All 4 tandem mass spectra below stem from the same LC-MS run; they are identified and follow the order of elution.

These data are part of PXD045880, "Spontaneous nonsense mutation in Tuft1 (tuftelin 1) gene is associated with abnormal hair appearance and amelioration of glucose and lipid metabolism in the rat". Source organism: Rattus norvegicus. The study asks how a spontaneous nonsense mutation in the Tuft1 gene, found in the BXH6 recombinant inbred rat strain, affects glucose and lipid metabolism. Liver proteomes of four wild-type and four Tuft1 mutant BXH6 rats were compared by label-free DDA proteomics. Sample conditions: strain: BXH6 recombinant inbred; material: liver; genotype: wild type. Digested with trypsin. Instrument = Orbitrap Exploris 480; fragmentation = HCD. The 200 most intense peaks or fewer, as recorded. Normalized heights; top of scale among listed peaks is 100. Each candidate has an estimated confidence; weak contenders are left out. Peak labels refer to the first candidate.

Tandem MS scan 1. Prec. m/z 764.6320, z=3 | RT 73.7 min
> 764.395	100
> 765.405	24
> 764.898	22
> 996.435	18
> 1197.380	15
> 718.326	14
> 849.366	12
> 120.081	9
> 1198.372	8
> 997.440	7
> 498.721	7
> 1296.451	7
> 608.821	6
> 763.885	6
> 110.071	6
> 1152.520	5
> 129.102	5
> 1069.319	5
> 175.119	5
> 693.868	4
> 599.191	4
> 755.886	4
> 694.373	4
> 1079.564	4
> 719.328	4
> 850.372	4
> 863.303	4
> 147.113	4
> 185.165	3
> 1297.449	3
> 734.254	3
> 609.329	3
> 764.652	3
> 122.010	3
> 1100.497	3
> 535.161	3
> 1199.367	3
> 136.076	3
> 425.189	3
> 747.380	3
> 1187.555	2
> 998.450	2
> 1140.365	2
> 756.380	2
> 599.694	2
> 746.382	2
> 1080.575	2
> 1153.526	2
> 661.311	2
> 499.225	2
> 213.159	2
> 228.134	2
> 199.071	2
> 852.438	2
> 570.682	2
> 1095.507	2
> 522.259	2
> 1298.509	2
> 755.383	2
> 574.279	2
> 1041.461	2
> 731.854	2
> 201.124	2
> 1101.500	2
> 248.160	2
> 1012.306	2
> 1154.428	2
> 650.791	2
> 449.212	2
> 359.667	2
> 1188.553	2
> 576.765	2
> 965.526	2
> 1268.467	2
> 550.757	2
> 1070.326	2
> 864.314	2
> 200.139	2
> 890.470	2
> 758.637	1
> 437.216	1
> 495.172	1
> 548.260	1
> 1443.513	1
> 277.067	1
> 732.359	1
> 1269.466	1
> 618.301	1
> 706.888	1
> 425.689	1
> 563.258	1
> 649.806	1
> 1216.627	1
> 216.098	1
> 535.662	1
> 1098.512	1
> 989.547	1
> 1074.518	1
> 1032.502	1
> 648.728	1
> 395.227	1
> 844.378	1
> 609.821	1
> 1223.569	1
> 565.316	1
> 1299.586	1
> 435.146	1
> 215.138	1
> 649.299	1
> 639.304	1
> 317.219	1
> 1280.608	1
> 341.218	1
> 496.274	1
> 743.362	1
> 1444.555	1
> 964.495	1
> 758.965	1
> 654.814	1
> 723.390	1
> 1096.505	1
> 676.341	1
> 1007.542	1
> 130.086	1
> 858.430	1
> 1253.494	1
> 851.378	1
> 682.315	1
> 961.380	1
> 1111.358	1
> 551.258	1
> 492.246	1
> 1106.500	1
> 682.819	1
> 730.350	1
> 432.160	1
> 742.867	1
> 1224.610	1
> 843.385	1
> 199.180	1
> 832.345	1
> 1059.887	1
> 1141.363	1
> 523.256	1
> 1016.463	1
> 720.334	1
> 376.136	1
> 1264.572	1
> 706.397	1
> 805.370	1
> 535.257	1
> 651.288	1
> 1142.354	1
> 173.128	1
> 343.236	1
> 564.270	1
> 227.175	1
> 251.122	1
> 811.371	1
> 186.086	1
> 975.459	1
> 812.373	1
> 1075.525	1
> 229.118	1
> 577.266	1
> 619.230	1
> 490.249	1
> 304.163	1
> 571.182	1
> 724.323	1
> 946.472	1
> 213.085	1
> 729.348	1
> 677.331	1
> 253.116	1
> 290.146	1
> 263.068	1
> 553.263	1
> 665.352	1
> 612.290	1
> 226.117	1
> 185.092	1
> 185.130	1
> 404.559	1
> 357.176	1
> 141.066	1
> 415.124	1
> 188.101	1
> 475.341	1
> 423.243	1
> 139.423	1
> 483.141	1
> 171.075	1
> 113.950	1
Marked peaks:
175.119 → y1 +R
290.146 → y2 +D
437.216 → y3 +F
574.279 → y4 +H
661.311 → y5 +S
718.326 → y6 +G
359.667 → y6(2+)
849.366 → y7 +M
425.189 → y7(2+)
996.435 → y8 +F
498.721 → y8(2+)
1095.507 → y9 +V
548.260 → y9(2+)
1152.520 → y10 +G
576.765 → y10(2+)
1223.569 → y11 +A
612.290 → y11(2+)
435.146 → b3 +REC[+45.9877]
619.230 → b5 +PS
734.254 → b6 +D
863.303 → b7 +E
432.160 → b7(2+)
1012.306 → b8 +C[+45.9877]
1069.319 → b9 +G
535.161 → b9(2+)
1140.365 → b10 +A
570.682 → b10(2+)
1197.380 → b11 +G
599.191 → b11(2+)
1296.451 → b12 +V
648.728 → b12(2+)
1443.513 → b13 +F
832.345 → y7-NH3
1059.887 → y19-NH3(2+)
758.637 → p-H2O(3+)
185.092 → internal PS
186.086 → internal GAG
228.134 → internal AGV
110.071 → immonium H
120.081 → immonium F
425.689 → y7(2+)+i
499.225 → y8(2+)+i
535.662 → b9(2+)+i
571.182 → b10(2+)+i
577.266 → y10(2+)+i
599.694 → b11(2+)+i
719.328 → y6+i
720.334 → y6+2i
758.965 → p-H2O(3+)+i
850.372 → y7+i
851.378 → y7+2i
864.314 → b7+i
997.440 → y8+i
998.450 → y8+2i
1070.326 → b9+i
1096.505 → y9+i
1141.363 → b10+i
1153.526 → y10+i
1297.449 → b12+i
Shortlist:
1) REC[+45.9877]PSDEC[+45.9877]GAGVFMGSHFDR (almost certain)
Calculated mass: 2290.8686 Da | Order not shown by the fragments: R1-C3, P4-S5

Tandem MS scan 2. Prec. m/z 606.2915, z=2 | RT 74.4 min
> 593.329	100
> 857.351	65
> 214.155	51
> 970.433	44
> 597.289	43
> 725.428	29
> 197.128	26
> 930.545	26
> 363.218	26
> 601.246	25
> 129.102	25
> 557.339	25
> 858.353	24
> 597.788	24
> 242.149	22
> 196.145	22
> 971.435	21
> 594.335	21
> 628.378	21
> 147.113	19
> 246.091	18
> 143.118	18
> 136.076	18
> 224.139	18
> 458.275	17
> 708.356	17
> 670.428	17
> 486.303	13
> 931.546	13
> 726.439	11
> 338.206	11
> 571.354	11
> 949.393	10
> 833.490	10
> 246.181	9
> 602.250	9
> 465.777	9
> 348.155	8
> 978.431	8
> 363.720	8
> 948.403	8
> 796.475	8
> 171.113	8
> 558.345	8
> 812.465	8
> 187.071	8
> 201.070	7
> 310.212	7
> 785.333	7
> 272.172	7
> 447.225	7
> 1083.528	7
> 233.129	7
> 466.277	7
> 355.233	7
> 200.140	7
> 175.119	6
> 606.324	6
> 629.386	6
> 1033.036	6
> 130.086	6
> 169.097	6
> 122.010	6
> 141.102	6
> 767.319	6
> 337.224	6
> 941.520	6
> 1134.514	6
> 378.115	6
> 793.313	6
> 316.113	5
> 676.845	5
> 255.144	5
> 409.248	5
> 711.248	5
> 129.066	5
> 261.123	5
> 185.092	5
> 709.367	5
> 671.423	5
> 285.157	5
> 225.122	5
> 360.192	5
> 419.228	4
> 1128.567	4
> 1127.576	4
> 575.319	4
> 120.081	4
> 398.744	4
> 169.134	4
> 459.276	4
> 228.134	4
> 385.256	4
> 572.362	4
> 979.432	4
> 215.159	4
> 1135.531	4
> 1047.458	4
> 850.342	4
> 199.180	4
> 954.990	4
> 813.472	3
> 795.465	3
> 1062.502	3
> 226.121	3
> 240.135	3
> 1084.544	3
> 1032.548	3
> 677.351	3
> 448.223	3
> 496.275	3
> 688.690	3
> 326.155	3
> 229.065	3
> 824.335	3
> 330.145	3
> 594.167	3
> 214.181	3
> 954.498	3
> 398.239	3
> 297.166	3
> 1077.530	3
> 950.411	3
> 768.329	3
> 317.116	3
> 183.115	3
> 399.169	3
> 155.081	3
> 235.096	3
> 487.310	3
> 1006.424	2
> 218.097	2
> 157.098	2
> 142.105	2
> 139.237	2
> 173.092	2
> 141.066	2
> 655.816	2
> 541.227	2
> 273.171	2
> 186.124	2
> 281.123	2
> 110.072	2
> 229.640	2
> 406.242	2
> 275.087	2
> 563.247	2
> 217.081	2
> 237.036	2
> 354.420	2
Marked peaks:
147.113 → y1 +K
246.181 → y2 +V
409.248 → y3 +Y
496.275 → y4 +S
593.329 → y5 +P
297.166 → y5(2+)
708.356 → y6 +D
857.351 → y7 +C[+45.9877]
970.433 → y8 +I
1083.528 → y9 +L
242.149 → b2 +QL
355.233 → b3 +I
129.102 → y1-H2O
130.086 → y1-NH3
575.319 → y5-H2O
224.139 → b2-H2O
225.122 → b2-NH3
337.224 → b3-H2O
338.206 → b3-NH3
601.246 → b5-H2O
785.333 → b7-H2O
948.403 → b8-H2O
1047.458 → b9-H2O
214.155 → a2
597.289 → p-H2O(2+)
157.098 → internal PS-CO
185.092 → internal PS
330.145 → internal PSY-H2O
348.155 → internal PSY
378.115 → internal IC[+45.9877]D
447.225 → internal PSYV
136.076 → immonium Y
215.159 → a2+i
594.335 → y5+i
597.788 → p-H2O(2+)+i
602.250 → b5-H2O+i
858.353 → y7+i
971.435 → y8+i
Shortlist:
1) QLIC[+45.9877]DPSYVK (almost certain)
Calculated mass: 1210.5726 Da | Order not shown by the fragments: none
Further peaks fit a co-eluting peptide: GLC[+45.9877]SGPGAGEESPAATLPR [z=3] - b2 171.113, y1 175.119, y2 272.172, y3 385.256, y4 486.303, y5 557.339, y6 628.378, y7 725.428, y8 812.465

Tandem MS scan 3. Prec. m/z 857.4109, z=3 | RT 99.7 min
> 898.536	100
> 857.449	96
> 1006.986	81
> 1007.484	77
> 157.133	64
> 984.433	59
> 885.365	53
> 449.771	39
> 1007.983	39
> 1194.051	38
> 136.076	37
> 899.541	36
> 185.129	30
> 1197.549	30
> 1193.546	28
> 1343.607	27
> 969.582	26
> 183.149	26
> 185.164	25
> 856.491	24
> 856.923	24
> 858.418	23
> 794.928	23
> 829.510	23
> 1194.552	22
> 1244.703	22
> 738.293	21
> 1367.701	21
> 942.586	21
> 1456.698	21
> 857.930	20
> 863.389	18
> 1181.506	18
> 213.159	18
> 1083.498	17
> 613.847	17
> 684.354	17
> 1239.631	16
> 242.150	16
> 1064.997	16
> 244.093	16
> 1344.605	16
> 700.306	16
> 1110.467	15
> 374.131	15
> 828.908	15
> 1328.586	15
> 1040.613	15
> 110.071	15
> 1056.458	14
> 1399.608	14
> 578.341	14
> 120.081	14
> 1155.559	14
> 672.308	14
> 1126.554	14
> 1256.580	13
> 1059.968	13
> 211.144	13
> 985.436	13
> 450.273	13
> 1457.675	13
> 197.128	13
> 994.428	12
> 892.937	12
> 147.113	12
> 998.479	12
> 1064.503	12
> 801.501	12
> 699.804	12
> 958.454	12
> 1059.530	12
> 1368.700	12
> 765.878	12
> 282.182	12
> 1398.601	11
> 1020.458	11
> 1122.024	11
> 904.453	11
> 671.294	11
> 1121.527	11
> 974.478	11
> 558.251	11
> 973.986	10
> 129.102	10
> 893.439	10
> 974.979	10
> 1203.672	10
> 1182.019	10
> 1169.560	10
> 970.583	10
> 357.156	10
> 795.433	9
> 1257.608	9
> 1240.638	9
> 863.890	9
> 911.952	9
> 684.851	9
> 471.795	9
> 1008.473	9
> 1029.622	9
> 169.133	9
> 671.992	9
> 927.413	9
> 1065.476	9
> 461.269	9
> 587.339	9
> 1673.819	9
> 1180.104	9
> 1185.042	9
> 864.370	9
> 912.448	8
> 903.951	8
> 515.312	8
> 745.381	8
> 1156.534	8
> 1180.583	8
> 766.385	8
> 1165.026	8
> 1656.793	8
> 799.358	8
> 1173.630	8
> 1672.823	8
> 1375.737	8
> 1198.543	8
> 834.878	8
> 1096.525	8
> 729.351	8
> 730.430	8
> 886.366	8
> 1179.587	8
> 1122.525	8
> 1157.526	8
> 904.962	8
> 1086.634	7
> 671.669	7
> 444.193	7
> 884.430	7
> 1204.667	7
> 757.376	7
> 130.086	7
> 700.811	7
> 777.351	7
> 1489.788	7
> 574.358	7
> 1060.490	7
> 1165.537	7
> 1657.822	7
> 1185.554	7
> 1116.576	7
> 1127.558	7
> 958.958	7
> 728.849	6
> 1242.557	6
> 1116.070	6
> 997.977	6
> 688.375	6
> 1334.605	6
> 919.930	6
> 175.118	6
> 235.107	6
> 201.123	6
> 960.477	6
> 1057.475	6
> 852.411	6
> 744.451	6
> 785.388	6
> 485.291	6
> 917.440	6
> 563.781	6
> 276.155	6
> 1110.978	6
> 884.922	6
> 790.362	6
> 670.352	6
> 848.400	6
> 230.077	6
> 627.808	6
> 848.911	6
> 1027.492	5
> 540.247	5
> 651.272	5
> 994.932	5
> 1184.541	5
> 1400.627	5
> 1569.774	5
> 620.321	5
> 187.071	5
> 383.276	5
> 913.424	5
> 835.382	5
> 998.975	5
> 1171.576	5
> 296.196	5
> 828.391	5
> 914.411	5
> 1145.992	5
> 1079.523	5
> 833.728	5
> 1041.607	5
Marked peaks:
147.113 → y1 +K
276.155 → y2 +E
671.294 → y5 +HEE
799.358 → y6 +Q
927.413 → y7 +Q
1056.458 → y8 +E
1169.560 → y9 +L
1256.580 → y10 +S
1343.607 → y11 +S
672.308 → y11(2+)
1456.698 → y12 +L
728.849 → y12(2+)
1569.774 → y13 +I
785.388 → y13(2+)
1656.793 → y14 +S
828.908 → y14(2+)
892.937 → y15(2+) +Q
958.454 → y16(2+) +M
1006.986 → y17(2+) +P
1064.503 → y18(2+) +D
1121.527 → y19(2+) +N
1165.026 → y20(2+) +S
1193.546 → y21(2+) +G
833.728 → y22(3+) +L
185.129 → b2 +AL
242.150 → b3 +G
558.251 → b6 +SND
914.411 → b9 +PMQ
1083.498 → b20(2+)
129.102 → y1-H2O
130.086 → y1-NH3
884.430 → y15-NH3(2+)
997.977 → y17-H2O(2+)
998.479 → y17-NH3(2+)
1156.534 → y20-NH3(2+)
1184.541 → y21-H2O(2+)
1185.042 → y21-NH3(2+)
540.247 → b6-H2O
1096.525 → b11-H2O
157.133 → a2
374.131 → internal GSND
444.193 → internal PMQS
110.071 → immonium H
729.351 → y12(2+)+i
893.439 → y15(2+)+i
958.958 → y16(2+)+i
998.975 → y17-NH3(2+)+i
1007.484 → y17(2+)+i
1007.983 → y17(2+)+2i
1064.997 → y18(2+)+i
1122.024 → y19(2+)+i
1122.525 → y19(2+)+2i
1165.537 → y20(2+)+i
1185.554 → y21-NH3(2+)+i
1194.051 → y21(2+)+i
1194.552 → y21(2+)+2i
1344.605 → y11+i
Shortlist:
1) ALGSNDPMQSILSSLEQQHEEEK (almost certain)
Calculated mass: 2569.1966 Da | Order not shown by the fragments: H19-E20

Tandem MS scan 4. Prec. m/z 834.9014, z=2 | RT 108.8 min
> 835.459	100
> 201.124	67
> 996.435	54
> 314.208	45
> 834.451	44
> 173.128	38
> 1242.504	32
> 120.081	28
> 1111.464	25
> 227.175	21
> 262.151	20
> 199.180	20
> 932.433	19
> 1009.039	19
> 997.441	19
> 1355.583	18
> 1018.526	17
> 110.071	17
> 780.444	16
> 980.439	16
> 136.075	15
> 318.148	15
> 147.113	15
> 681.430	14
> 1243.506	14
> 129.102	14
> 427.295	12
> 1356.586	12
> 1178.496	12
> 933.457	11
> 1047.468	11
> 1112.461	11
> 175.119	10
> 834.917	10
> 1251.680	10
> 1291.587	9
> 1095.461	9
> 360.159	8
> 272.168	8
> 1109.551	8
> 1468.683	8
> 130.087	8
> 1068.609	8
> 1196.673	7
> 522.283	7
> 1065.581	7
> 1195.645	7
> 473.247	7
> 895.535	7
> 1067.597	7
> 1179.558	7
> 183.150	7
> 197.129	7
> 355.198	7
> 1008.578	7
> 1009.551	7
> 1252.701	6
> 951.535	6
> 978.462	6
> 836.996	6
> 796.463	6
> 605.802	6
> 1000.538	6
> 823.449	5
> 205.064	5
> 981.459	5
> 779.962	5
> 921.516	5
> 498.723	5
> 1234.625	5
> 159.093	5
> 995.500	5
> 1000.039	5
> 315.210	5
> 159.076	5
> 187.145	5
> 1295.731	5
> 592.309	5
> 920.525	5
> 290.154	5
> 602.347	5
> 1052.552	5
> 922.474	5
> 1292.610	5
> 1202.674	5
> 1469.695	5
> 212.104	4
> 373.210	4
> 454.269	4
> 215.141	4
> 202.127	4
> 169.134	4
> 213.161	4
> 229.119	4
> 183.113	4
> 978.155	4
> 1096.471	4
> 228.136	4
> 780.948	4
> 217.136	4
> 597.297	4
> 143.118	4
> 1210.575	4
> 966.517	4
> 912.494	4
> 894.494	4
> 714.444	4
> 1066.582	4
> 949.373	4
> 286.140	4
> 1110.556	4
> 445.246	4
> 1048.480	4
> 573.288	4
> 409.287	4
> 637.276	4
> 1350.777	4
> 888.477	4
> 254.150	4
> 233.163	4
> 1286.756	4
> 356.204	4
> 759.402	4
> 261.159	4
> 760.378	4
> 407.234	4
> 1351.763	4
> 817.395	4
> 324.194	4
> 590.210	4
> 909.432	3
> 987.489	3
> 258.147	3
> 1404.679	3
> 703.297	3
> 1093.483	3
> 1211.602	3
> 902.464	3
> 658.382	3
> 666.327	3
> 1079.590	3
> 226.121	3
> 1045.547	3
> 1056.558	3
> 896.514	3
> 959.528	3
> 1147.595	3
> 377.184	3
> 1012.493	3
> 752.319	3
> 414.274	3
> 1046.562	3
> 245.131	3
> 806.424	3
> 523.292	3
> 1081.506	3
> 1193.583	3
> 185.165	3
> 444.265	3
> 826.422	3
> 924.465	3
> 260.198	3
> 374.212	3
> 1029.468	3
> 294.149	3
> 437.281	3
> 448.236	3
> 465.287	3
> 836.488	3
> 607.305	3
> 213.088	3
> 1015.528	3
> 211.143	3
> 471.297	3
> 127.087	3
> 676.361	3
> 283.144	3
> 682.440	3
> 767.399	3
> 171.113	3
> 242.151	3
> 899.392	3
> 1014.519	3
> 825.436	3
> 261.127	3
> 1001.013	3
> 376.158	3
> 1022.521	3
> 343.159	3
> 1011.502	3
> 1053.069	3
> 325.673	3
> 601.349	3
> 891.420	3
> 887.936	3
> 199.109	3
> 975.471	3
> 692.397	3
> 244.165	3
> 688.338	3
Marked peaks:
147.113 → y1 +K
294.149 → y2 +M[+15.9949]
407.234 → y3 +L
752.319 → y6 +DDD
996.435 → y8 +PF
498.723 → y8(2+)
1111.464 → y9 +D
1242.504 → y10 +M
1355.583 → y11 +L
1468.683 → y12 +I
201.124 → b2 +TV
314.208 → b3 +I
427.295 → b4 +L
129.102 → y1-H2O
130.087 → y1-NH3
573.288 → y5-CH4SO
932.433 → y8-CH4SO
1047.468 → y9-CH4SO
1291.587 → y11-CH4SO
1404.679 → y12-CH4SO
183.113 → b2-H2O
173.128 → a2
360.159 → internal LMD
590.210 → internal PFDDD
703.297 → internal PFDDDL
120.081 → immonium F
202.127 → b2+i
315.210 → b3+i
997.441 → y8+i
1048.480 → y9-CH4SO+i
1112.461 → y9+i
1243.506 → y10+i
1356.586 → y11+i
1469.695 → y12+i
Shortlist:
1) TVILMDPFDDDLM[+15.9949]K (almost certain)
Calculated mass: 1667.7786 Da | Order not shown by the fragments: T1-V2, P7-F8